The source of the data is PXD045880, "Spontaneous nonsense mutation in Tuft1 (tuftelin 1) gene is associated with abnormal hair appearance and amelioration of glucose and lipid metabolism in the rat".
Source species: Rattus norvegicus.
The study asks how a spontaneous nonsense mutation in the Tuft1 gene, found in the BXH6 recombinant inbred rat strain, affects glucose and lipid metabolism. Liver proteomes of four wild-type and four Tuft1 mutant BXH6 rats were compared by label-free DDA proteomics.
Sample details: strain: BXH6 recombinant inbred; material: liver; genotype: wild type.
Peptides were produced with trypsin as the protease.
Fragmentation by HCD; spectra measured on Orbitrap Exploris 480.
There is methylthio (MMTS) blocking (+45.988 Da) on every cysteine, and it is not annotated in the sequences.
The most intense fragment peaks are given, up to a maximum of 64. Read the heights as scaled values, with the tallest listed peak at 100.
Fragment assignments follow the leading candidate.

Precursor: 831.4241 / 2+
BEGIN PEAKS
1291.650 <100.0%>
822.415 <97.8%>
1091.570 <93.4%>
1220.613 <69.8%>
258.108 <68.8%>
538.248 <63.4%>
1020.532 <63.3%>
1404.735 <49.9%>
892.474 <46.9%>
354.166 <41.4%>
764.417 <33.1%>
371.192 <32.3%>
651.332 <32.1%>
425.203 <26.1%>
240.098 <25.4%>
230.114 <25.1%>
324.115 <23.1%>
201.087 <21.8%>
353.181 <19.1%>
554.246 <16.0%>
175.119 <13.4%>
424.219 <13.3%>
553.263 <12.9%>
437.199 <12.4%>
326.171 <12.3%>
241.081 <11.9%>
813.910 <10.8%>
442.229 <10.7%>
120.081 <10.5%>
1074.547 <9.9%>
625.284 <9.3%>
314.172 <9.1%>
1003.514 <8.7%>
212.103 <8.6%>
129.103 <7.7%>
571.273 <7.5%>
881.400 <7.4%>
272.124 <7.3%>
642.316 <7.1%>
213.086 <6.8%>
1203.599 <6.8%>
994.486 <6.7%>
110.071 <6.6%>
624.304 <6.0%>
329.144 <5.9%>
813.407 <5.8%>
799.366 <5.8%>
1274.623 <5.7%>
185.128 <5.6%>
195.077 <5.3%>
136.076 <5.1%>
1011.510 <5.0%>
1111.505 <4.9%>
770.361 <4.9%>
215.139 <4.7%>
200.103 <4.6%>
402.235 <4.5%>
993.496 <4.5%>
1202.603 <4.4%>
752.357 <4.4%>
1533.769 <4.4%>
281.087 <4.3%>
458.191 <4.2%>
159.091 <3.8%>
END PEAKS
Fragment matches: 175.119 -> y(1) +R, 324.115 -> y(2) +C, 437.199 -> y(3) +I, 538.248 -> y(4) +T, 651.332 -> y(5) +I, 764.417 -> y(6) +L, 892.474 -> y(7) +Q, 1020.532 -> y(8) +Q, 1091.570 -> y(9) +A, 1220.613 -> y(10) +E, 1291.650 -> y(11) +A, 1404.735 -> y(12) +I, 1533.769 -> y(13) +E, 258.108 -> b(2) +QE, 371.192 -> b(3) +I, 442.229 -> b(4) +A, 571.273 -> b(5) +E, 770.361 -> b(7) +AQ, 1011.510 -> b(9) +QL, 1003.514 -> y(8)-NH3, 1074.547 -> y(9)-NH3, 1202.603 -> y(10)-H2O, 1274.623 -> y(11)-NH3, 240.098 -> b(2)-H2O, 241.081 -> b(2)-NH3, 353.181 -> b(3)-H2O, 354.166 -> b(3)-NH3, 424.219 -> b(4)-H2O, 425.203 -> b(4)-NH3, 553.263 -> b(5)-H2O, 554.246 -> b(5)-NH3, 624.304 -> b(6)-H2O, 625.284 -> b(6)-NH3, 752.357 -> b(7)-H2O, 881.400 -> b(8)-NH3, 993.496 -> b(9)-H2O, 994.486 -> b(9)-NH3, 230.114 -> a(2), 822.415 -> precursor-H2O++, 185.128 -> internal-IA, 200.103 -> internal-AQ, 201.087 -> internal-AE, 215.139 -> internal-IT, 272.124 -> internal-AEA, 314.172 -> internal-EIA, 329.144 -> internal-EAQ
Proposed peptide: QEIAEAQQLITICR
Reliability: 99%
Backbone bonds with an ion: 13 of 13
From protein: Coatomer subunit alpha (Copa, G3V6T1)
Residues: 1048-1061
Precursor neutral mass: 1660.834 Da